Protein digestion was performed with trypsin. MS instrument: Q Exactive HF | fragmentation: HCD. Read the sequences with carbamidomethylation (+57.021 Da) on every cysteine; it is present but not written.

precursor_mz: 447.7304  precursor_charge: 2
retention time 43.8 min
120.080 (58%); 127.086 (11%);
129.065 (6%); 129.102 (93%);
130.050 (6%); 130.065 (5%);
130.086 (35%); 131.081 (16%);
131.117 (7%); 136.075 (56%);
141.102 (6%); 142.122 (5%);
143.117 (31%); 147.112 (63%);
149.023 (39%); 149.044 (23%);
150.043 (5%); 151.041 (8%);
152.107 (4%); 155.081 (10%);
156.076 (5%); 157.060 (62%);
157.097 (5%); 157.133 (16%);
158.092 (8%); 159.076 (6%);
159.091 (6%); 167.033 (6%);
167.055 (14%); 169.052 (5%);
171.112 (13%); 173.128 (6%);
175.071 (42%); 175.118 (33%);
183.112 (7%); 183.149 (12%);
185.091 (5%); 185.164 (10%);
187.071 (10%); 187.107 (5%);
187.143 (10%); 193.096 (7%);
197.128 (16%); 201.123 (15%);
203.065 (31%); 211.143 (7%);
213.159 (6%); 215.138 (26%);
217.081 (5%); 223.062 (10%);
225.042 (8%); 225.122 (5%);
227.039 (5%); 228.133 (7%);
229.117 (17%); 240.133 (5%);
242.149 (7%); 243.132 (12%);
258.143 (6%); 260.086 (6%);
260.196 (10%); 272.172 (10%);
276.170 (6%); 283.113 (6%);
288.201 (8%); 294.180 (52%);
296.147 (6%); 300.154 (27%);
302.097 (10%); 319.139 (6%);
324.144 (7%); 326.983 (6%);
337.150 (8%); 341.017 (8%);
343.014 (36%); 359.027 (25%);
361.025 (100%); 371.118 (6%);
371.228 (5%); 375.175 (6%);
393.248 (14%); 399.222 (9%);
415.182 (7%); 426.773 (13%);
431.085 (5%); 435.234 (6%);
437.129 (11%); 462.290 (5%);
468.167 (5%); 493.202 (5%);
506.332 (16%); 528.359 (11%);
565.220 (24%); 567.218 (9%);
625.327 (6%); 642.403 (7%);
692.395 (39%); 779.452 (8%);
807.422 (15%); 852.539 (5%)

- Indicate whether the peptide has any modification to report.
  Modifications to report: none.

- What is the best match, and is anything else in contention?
  SDGELVFK
Confidence: confident
Not ruled out: none

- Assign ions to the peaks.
  Imm-F 120.08; y1-H2O 129.10; y1-NH3 130.09; y1 147.11; a2 175.07; b2 203.07; b3 260.09; y2-H2O 276.17; y2 294.18; internal-GEL 300.15; internal-DGE 302.10; b4-H2O 371.12; y3 393.25; internal-GELV 399.22; internal-DGEL 415.18; y4 506.33; y6 692.40; y7 807.42

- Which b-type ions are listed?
  b2 and b3.

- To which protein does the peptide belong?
  Sarcalumenin (Srl, Q7TQ48), residues 361 to 368.

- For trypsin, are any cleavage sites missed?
  No missed sites.